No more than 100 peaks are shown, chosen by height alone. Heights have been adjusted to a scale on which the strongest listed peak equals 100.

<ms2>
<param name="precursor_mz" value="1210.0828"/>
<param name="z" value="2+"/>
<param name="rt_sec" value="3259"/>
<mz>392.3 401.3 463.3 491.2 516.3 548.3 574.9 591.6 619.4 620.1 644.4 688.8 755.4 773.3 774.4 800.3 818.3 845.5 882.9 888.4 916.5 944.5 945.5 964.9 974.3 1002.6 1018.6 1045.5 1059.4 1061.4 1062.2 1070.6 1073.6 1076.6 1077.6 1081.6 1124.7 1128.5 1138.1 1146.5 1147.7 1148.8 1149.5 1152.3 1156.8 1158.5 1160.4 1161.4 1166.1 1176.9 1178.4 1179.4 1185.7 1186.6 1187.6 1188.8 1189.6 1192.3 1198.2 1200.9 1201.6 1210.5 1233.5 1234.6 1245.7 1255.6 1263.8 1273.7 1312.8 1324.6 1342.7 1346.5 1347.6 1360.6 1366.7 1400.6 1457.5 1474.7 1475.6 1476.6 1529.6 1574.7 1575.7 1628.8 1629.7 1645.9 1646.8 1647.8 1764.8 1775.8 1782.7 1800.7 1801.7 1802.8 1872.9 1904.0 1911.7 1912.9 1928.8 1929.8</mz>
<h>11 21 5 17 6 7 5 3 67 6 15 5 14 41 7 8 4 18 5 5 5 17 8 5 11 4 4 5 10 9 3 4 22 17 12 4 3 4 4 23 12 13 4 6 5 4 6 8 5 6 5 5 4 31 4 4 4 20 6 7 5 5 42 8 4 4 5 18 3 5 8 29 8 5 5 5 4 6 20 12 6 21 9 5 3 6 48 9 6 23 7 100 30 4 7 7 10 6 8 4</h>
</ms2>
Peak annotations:
401.3  y3 +EPR
516.3  y4 +D
644.4  y6 +GA
773.3  y7 +E
888.4  y8 +D
1059.4  y11 +GGG
1146.5  y12 +S
1233.5  y13 +S
1346.5  y14 +L
1475.6  y15 +E
1574.7  y16 +V
1800.7  y18 +PE
1928.8  y19 +Q
964.9  y19^2
392.3  b1 +(tmtpro)-S
491.2  b2 +V
619.4  b3 +Q
845.5  b5 +PE
944.5  b6 +V
1073.6  b7 +E
1186.6  b8 +L
1273.7  b9 +S
1360.6  b10 +S
1474.7  b12 +GG
1646.8  b14 +GD
1775.8  b15 +E
1904.0  b17 +GA
755.4  y7-H2O
1128.5  y12-H2O
1457.5  y15-H2O
1782.7  y18-H2O
1911.7  y19-NH3
1255.6  b9-H2O
1342.7  b10-H2O
1400.6  b11-NH3
1628.8  b14-H2O
463.3  a2
916.5  a6
1045.5  a7
1245.7  a9
774.4  y7+i
1187.6  b8+i
1234.6  y13+i
1347.6  y14+i
1476.6  y15+i
1575.7  y16+i
1647.8  b14+i
1801.7  y18+i
1912.9  y19-NH3+i
1929.8  y19+i
Possible peptides:
* (tmtpro)-SVQPEVELSSGGGDEGADEPR | 99%
Calculated mass: 2418.1471 Da
Intensity explained: 73%
Bonds covered: 15 of 20
Taxon: Homo sapiens
Measured neutral mass: 2418.151 Da
Order taken from the database: P4-E5, G16-A17, E19-R21

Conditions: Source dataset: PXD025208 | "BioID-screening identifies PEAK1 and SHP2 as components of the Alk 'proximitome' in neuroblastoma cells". Sample species: Homo sapiens. Recorded for this sample: strain: neuroblastoma cell line expressing inducible ALK-BirA*; material: cells; extract: streptavidin pull-down of biotinylated proteins. The peptides result from digestion with trypsin. The measurements used Orbitrap Fusion Lumos as the mass spectrometer and CID for fragmentation. Fragment masses are of low resolution, good to about 0.5 m/z.